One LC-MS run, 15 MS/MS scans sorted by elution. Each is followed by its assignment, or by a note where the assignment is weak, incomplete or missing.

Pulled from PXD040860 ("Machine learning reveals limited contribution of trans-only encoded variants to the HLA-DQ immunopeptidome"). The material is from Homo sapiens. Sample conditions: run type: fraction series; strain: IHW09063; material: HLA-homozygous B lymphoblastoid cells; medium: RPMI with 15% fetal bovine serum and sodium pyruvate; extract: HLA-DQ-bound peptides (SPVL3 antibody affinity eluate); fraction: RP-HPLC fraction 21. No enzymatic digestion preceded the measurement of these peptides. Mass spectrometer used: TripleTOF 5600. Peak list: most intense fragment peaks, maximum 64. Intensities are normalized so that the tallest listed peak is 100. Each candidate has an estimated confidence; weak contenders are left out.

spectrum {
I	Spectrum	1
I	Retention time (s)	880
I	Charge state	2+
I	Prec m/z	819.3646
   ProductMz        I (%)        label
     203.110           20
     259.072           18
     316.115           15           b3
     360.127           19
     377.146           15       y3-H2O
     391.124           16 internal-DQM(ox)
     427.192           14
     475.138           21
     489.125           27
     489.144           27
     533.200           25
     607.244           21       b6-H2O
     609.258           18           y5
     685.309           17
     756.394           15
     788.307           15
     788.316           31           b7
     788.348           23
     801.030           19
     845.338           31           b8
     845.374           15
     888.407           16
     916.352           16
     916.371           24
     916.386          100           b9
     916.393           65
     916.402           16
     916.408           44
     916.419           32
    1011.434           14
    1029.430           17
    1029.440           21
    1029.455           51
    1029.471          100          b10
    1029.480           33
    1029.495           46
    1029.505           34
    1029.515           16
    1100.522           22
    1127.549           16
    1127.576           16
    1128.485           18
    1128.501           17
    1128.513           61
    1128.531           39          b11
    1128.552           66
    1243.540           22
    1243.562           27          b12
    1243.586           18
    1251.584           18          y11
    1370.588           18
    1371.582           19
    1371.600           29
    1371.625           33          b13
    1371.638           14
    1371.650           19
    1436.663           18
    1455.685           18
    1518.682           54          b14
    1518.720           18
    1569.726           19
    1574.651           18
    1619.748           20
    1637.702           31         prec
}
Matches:
  DEAATHYGAIVDQM(ox)T | 99%
Intensity explained: 32%
Species: Homo sapiens
Stretches of unproven order: D1-A3, T5-Y7

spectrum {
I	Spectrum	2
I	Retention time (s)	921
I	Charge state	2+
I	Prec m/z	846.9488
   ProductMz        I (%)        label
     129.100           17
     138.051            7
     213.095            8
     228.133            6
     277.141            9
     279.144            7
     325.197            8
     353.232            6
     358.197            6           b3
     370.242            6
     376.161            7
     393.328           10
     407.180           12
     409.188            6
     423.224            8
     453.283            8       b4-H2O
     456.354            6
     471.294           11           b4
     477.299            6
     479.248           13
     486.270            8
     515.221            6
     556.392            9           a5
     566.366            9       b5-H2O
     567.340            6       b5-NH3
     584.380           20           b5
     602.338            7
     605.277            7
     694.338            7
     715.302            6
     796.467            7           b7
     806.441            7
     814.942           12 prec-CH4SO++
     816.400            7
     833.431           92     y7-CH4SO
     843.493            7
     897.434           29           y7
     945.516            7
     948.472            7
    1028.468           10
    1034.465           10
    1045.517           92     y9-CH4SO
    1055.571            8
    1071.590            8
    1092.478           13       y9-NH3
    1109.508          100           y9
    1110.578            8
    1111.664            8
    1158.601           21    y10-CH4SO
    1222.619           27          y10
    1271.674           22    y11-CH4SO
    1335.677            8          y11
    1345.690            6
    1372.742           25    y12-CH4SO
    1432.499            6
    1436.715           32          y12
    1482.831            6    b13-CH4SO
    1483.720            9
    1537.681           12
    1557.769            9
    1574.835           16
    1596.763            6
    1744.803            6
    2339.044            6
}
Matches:
  KQTIIPDYRNM(ox)IGQ | 90%
Intensity explained: 61%
Stretches of unproven order: K1-Q2, P6-D7, Y8-Q14

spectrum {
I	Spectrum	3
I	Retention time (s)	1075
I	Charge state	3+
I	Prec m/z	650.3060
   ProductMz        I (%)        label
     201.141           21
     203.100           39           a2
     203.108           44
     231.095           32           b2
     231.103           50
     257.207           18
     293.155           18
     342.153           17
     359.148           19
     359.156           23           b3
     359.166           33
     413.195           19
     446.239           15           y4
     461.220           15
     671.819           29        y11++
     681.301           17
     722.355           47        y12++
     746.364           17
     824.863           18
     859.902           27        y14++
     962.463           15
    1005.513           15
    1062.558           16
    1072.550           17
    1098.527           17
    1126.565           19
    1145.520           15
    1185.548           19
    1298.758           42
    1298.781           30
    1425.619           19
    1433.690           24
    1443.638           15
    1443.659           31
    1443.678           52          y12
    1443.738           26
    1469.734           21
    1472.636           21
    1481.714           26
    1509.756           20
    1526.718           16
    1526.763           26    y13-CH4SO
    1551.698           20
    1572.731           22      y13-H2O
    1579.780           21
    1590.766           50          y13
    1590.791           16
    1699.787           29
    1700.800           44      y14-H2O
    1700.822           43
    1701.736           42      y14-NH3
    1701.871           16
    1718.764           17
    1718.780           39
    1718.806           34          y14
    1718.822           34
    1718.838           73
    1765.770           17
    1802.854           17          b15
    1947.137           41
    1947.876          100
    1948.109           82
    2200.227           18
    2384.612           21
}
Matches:
  TEQFTAM(ox)RDLYMKNGQ | 45%
  TEQFTAMRDLYM(ox)KNGQ | 45%
The site of the modification is ambiguous.

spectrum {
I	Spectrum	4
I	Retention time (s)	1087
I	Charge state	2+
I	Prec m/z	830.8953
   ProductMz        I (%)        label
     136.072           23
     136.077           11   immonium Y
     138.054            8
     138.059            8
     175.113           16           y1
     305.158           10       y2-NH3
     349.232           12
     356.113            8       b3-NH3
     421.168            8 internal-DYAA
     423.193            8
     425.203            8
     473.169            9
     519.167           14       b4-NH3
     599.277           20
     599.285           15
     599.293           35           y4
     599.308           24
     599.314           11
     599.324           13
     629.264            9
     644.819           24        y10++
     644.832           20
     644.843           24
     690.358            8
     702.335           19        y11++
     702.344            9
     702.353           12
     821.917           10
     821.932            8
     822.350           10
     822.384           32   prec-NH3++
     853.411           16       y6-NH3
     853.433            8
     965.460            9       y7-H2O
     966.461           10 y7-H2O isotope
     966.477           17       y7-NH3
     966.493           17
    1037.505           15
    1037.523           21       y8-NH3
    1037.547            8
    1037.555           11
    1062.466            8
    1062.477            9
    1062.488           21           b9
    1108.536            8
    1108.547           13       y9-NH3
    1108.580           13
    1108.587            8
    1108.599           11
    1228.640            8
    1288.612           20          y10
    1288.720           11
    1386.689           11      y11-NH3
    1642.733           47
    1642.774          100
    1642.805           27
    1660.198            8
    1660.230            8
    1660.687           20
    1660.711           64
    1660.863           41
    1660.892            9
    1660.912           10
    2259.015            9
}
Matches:
  QEDYAAIRDNYFR | 90%
Intensity explained: 30%
Stretches of unproven order: Q1-E2, Y4-D9, N10-F12

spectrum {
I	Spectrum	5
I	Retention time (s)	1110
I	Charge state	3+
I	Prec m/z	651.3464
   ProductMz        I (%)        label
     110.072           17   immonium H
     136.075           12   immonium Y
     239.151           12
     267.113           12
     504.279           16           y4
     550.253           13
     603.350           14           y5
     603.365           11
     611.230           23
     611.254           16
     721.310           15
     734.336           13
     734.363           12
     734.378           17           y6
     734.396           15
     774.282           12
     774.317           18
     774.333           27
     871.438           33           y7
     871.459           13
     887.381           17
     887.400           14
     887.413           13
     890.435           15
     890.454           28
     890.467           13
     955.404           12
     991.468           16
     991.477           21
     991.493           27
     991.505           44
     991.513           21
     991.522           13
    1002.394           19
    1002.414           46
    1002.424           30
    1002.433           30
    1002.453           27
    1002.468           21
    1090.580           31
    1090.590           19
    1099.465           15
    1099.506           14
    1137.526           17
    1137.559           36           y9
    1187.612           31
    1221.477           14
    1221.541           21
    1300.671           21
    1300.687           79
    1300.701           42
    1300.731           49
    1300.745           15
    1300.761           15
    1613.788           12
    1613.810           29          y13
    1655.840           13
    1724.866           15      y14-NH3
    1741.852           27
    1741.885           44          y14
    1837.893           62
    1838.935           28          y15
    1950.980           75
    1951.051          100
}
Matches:
  LPQSYLIHEHMVITDR | 99%
Intensity explained: 17%
Species: Homo sapiens
Stretches of unproven order: S4-I7, H8-E9, I13-R16
Another precursor seems to contribute: IPVTGVLDEETK, charge 2, m/z 650.86; its peaks: y6 734.363, y8 890.454, y9 991.493, y10 1090.580, y11 1187.612

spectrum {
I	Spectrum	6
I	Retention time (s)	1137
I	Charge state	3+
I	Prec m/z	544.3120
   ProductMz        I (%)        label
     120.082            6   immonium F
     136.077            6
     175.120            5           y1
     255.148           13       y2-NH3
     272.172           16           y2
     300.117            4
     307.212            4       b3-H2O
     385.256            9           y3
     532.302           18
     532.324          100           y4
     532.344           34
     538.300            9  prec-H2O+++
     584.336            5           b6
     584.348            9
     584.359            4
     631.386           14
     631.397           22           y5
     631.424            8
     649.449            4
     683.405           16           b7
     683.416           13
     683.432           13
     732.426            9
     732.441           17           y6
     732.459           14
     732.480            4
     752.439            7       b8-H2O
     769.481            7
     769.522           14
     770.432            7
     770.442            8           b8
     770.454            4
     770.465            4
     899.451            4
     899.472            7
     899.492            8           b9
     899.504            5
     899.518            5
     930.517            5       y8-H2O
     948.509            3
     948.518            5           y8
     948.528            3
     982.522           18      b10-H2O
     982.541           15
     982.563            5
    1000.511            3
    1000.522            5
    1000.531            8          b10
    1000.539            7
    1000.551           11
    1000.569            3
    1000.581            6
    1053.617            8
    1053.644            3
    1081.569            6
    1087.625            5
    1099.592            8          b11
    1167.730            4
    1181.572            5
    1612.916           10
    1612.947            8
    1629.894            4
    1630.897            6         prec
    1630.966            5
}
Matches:
  KPVTTGVSETVFLPR | 99%
Intensity explained: 47%
Species: Homo sapiens
Stretches of unproven order: K1-G6

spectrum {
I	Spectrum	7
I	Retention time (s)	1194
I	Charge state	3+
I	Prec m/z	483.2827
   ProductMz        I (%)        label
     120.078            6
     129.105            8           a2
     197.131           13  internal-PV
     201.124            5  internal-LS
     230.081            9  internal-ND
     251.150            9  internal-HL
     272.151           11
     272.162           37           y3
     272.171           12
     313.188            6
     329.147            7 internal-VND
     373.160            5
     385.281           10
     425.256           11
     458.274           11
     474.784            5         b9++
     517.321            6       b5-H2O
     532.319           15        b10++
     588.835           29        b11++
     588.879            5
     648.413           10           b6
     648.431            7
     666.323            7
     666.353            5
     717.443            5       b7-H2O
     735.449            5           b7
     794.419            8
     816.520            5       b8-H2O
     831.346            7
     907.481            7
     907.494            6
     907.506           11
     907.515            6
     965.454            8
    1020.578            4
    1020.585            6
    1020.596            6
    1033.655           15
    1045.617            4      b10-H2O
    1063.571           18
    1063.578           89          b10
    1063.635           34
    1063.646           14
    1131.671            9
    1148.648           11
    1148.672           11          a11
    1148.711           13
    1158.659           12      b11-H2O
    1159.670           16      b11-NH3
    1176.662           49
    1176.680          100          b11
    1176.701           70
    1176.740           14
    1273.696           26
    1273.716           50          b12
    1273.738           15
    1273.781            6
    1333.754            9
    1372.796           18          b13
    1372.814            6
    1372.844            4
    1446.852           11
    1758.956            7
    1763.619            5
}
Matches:
  GVIKHLSVNDLPVG | 99%
Intensity explained: 48%
Species: Homo sapiens
Stretches of unproven order: G1-L6, V8-N9

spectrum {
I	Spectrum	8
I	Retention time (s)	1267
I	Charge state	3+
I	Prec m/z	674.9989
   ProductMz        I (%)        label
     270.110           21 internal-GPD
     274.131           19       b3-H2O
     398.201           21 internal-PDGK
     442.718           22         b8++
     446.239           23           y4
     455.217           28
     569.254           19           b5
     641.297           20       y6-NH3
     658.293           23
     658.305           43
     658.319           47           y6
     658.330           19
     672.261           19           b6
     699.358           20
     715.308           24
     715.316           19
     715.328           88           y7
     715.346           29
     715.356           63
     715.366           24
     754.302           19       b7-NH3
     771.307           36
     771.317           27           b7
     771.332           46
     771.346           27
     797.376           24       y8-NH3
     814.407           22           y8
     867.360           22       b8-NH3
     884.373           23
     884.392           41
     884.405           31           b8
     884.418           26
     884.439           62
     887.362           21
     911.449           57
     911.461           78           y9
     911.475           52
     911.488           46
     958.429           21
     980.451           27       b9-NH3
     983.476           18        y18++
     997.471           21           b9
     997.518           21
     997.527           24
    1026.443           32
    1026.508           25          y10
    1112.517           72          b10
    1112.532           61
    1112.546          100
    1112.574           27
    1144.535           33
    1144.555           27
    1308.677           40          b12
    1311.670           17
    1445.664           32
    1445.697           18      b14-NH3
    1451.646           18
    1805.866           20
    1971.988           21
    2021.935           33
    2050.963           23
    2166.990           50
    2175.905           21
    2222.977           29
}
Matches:
  GPHNYCVILDPVGPDGKNQ | 99%
Intensity explained: 36%
Species: Homo sapiens
Stretches of unproven order: P2-Y5, P14-D15, G16-Q19

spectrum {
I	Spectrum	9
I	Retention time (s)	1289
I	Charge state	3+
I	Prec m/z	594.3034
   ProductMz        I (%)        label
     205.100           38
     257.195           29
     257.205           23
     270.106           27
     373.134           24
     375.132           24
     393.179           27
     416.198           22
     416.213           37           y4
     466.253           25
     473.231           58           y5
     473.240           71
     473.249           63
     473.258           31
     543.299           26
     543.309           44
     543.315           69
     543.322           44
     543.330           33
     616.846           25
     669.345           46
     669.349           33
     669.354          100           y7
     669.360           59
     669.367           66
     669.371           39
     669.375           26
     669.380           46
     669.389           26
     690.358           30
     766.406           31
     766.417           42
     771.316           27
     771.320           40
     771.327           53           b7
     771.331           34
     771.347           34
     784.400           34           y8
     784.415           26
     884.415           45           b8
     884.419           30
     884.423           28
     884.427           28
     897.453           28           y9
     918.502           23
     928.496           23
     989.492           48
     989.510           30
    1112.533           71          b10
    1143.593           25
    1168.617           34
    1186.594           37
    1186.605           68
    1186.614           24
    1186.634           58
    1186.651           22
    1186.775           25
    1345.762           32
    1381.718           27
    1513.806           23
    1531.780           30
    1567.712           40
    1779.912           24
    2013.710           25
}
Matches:
  GPHNYCVILDPVGPDGK | 90%
Intensity explained: 18%
Species: Homo sapiens
Stretches of unproven order: G1-V7, P11-V12, P14-K17

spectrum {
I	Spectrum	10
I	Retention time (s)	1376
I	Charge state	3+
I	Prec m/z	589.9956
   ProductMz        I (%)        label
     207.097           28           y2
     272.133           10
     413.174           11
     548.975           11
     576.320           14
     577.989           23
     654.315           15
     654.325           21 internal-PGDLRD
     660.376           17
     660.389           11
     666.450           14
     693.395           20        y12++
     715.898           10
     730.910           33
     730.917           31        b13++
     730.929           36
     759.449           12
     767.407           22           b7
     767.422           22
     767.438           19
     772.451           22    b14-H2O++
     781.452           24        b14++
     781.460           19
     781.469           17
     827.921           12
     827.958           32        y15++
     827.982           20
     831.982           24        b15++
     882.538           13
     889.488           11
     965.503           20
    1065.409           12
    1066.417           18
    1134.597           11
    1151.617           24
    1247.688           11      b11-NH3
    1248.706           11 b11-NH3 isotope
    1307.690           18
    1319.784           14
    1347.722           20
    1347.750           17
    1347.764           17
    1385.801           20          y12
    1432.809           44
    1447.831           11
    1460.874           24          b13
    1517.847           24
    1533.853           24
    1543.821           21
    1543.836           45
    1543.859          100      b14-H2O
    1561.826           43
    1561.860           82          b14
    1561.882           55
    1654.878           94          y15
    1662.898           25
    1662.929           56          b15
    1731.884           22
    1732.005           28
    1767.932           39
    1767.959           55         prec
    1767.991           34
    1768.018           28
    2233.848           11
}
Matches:
  IPGDLRDLRVEPVTTS | 90%
Intensity explained: 41%
Species: Homo sapiens
Stretches of unproven order: P2-D4, L5-D7, L8-V13

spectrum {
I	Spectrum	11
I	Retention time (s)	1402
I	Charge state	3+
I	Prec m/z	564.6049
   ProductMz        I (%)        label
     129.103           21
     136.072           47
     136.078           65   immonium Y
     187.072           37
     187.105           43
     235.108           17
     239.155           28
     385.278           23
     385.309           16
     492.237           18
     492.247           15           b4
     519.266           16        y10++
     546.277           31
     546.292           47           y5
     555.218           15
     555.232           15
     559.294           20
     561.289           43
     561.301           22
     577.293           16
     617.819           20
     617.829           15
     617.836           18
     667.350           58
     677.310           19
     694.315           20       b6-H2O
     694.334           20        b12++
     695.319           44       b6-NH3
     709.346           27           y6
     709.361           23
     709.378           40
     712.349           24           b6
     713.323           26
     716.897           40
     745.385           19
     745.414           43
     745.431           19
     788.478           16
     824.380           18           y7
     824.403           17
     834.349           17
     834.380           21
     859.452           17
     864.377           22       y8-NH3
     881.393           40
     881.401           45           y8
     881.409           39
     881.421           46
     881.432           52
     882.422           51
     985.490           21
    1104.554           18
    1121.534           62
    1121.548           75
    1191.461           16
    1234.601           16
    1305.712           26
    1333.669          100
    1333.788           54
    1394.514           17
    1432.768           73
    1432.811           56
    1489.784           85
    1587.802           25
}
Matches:
  LTYNYGVGDYKLGND | 99%
Intensity explained: 17%
Species: Homo sapiens
Stretches of unproven order: L1-N4, K11-L12, G13-D15

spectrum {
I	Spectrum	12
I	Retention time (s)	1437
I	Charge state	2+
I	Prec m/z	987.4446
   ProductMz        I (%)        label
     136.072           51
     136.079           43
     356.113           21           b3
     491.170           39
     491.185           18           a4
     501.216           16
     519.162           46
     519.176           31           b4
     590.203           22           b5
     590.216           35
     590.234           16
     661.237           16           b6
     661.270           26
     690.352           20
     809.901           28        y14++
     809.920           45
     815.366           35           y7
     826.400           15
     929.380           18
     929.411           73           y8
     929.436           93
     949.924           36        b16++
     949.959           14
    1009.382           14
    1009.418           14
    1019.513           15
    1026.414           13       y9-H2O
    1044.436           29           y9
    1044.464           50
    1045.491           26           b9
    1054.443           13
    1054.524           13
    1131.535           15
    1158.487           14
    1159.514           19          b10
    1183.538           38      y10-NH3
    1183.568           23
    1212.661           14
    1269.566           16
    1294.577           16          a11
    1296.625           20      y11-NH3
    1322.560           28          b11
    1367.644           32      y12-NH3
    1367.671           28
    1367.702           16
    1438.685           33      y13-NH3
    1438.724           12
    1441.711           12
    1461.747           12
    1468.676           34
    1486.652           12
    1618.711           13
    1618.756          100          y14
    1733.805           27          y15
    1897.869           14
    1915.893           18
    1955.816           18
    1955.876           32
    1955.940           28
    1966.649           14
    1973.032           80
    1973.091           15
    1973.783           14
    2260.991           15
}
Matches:
  (pyro)-QEDYAAIRDNYFRSGEG | 99%
Intensity explained: 38%
Stretches of unproven order: Q1-E2, I7-R8, F12-E16

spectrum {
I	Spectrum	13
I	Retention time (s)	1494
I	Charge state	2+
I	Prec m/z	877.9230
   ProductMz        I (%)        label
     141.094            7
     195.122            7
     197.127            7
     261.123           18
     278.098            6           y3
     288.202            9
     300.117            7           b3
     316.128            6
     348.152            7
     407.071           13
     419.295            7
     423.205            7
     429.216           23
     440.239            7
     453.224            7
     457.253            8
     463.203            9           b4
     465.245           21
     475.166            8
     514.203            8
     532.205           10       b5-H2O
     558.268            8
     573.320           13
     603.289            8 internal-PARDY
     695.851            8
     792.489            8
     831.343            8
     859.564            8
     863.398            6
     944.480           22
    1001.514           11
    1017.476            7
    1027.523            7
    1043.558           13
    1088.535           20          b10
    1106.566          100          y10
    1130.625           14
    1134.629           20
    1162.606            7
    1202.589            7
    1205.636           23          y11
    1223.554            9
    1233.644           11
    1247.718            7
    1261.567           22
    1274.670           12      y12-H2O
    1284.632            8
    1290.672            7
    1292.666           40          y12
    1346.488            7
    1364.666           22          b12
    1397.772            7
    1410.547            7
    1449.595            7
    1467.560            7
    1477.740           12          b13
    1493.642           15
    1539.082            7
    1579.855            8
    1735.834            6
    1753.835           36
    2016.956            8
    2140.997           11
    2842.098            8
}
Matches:
  SDPYSVPARDYLIDGS | 90%
Intensity explained: 33%
Species: Homo sapiens
Stretches of unproven order: S1-P3, P7-D10, Y11-L12, D14-S16

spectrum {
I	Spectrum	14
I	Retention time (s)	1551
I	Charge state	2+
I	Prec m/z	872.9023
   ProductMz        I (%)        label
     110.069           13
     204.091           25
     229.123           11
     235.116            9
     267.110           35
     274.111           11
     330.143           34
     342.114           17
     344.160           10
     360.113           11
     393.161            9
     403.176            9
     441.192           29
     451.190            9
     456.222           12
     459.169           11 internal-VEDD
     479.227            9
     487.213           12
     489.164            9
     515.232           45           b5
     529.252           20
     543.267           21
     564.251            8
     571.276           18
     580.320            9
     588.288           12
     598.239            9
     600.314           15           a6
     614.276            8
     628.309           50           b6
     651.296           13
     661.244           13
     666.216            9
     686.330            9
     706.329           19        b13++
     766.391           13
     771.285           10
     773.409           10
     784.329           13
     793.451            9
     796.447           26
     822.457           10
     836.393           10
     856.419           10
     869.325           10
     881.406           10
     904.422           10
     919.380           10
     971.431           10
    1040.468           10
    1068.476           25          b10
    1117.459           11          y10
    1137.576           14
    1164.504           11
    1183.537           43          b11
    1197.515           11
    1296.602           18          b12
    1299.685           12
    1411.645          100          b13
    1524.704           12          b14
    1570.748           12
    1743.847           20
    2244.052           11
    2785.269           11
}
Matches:
  GRDGELPVEDDIDLSD | 90%
Intensity explained: 33%
Species: Homo sapiens
Stretches of unproven order: G1-E5, P7-D10, S15-D16

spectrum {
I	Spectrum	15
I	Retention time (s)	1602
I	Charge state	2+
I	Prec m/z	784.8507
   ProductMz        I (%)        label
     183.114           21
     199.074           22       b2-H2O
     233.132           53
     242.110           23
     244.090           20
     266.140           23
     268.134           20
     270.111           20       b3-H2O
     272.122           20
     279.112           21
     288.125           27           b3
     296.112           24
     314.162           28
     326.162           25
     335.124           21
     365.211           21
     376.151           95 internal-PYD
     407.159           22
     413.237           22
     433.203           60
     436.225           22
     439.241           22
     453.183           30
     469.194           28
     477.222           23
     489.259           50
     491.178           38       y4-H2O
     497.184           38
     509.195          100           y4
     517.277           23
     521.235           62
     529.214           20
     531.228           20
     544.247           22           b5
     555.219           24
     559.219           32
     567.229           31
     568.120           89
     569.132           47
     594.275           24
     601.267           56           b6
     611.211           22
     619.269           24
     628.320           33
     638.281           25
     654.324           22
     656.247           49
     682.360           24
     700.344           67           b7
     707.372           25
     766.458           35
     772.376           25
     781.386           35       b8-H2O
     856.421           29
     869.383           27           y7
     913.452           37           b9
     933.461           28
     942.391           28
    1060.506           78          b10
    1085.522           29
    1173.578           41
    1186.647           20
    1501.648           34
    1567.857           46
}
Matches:
  DTAQQGVVNFPYDD | 90%
Intensity explained: 29%
Species: Homo sapiens
Stretches of unproven order: D1-A3, V8-N9, P11-D14